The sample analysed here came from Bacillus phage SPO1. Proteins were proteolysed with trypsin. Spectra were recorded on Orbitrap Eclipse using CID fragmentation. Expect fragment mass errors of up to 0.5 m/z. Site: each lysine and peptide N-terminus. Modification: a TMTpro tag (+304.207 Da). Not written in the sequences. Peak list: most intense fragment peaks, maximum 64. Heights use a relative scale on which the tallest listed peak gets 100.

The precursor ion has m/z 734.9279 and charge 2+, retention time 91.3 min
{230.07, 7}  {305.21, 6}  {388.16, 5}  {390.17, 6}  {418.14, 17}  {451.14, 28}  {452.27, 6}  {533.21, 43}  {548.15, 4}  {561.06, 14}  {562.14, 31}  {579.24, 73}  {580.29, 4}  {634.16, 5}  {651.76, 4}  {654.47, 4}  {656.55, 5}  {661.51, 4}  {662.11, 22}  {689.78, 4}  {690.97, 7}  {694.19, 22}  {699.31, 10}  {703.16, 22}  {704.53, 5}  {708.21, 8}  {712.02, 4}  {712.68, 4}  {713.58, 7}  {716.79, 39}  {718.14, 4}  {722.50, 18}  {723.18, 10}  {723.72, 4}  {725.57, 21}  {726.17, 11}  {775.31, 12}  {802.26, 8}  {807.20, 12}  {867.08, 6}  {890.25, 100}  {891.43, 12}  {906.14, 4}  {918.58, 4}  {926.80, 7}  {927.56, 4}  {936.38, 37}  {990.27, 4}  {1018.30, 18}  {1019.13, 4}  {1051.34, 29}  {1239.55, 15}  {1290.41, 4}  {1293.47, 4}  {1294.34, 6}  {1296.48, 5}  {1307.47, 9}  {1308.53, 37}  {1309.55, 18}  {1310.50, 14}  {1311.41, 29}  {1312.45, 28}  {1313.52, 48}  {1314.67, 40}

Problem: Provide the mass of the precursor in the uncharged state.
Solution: 1467.841 Da, from (m/z − 1.00728) × 2.

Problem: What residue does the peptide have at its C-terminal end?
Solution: That is lysine (K).

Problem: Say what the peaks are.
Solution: 451.14 [y1+ +K]; 579.24 [y2+ +Q]; 694.19 [y3+ +D]; 807.20 [y4+ +I]; 936.38 [y5+ +E]; 1051.34 [y6+ +D]; 418.14 [b1+ +L]; 533.21 [b2+ +D]; 662.11 [b3+ +E]; 775.31 [b4+ +I]; 890.25 [b5+ +D]; 1018.30 [b6+ +Q]; 562.14 [y2-NH3+]; 390.17 [a1+]; 634.16 [a3+]; 990.27 [a6+]; 725.57 [precursor-H2O++]; 452.27 [y1+ iso1]; 580.29 [y2+ iso1]; 891.43 [b5+ iso1]; 1019.13 [b6+ iso1]

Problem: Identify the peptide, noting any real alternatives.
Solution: {"LDEIDQK": "99%"}

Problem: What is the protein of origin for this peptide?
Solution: Gp19.2 (19.2, B6V2R3), residues 148 to 154.